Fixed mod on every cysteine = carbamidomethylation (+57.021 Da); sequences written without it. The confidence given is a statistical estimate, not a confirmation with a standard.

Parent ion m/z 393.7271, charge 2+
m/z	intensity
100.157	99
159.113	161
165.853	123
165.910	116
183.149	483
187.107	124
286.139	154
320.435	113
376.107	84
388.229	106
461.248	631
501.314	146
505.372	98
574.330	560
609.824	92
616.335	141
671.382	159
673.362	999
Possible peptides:
1. IGDIVNR: 99%
Modifications: none
Calculated mass: 785.4396 Da
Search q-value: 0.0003
Neutral mass: 785.440 Da
Annotated peaks:
y6 673.362
b3 286.139
y4 501.314
y5 616.335
y3 388.229

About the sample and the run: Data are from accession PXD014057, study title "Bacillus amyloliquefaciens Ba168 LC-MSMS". The material is from Bacillus amyloliquefaciens. The sample: strain: Ba168 (CGMCC 6462); material: culture supernatant proteins; medium: inorganic nitrogen medium (glucose, ammonium sulfate); time: 72 h; extract: ammonium sulfate precipitate, tryptic digest. The protein sample was treated with trypsin for digestion. Measurements were performed with Q Exactive as the instrument.